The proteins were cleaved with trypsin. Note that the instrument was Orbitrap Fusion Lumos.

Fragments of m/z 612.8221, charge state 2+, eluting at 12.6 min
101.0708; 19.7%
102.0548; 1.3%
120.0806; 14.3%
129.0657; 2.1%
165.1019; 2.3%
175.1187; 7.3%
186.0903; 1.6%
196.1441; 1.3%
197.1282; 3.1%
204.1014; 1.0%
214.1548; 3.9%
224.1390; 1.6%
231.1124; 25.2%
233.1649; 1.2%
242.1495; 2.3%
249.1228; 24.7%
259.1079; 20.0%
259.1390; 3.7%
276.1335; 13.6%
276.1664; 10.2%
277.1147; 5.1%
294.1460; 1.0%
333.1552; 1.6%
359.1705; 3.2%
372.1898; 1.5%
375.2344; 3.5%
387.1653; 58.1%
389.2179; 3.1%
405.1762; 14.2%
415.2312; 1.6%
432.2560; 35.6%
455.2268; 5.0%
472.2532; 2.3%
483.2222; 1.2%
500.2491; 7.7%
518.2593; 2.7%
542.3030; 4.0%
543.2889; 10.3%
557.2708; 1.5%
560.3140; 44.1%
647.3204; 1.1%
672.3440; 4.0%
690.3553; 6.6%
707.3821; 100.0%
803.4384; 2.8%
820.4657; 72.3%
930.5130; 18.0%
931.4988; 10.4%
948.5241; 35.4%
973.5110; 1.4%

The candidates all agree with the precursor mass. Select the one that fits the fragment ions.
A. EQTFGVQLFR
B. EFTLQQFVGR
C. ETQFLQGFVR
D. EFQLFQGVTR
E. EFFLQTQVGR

Chosen: D (EFQLFQGVTR). The b and y ions that match come to 1 for A, 3 for B, 1 for C, 11 for D and 4 for E.

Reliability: 99%
Explained peaks: imm. Q = 101.07; a1 = 102.05; imm. F = 120.08; y1 = 175.12; QL-CO internal = 214.15; QL internal = 242.15; a2 = 249.12; b2-H2O = 259.11; y2-NH3 = 259.14; FQ internal = 276.13; y2 = 276.17; b2 = 277.11; FQG internal = 333.16; y3 = 375.23; b3-H2O = 387.17; FQL internal = 389.22; b3 = 405.18; y4-NH3 = 415.23; y4 = 432.26; b4-H2O = 500.25; b4 = 518.26; y5-H2O = 542.30; y5-NH3 = 543.29; y5 = 560.31; b5-H2O = 647.32; y6-NH3 = 690.36; y6 = 707.38; y7-NH3 = 803.44; y7 = 820.47; y8-H2O = 930.51; y8-NH3 = 931.50; y8 = 948.52